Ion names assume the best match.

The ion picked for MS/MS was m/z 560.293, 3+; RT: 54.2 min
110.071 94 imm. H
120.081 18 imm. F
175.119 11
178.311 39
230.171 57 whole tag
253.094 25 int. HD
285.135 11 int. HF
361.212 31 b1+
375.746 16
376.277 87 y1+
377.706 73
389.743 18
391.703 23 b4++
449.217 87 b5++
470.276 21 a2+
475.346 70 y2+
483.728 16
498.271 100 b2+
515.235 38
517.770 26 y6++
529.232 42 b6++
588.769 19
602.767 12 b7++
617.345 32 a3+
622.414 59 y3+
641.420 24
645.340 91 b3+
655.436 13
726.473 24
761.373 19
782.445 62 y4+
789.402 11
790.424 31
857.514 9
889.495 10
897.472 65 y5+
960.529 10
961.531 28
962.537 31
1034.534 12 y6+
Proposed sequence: [TMT6plex]-MHFHDC[Carbamidomethyl]FVK[TMT6plex] - 99%
Intensity explained: 70%
Bond coverage: 8 of 8
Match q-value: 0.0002
From protein: Peroxidase 57 (PER57, Q43729)
Residues: 61-69
Neutral mass: 1677.857 Da
Looks chimeric with: [TMT6plex]-VGGVLAMSR/2 at m/z 559.83, with y1+ 175.119, b5+ 655.436, b6+ 726.473, y8+ 790.424, b7+ 857.514

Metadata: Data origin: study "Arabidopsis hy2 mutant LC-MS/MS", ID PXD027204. Organism of origin: Arabidopsis thaliana. Sample conditions: strain: Col-4; material: seedlings; genotype: wild type; medium: half-strength Murashige and Skoog, 1% sucrose, agar; fraction: 5. Digest: trypsin. Recorded with HCD fragmentation (instrument: Orbitrap Fusion Lumos).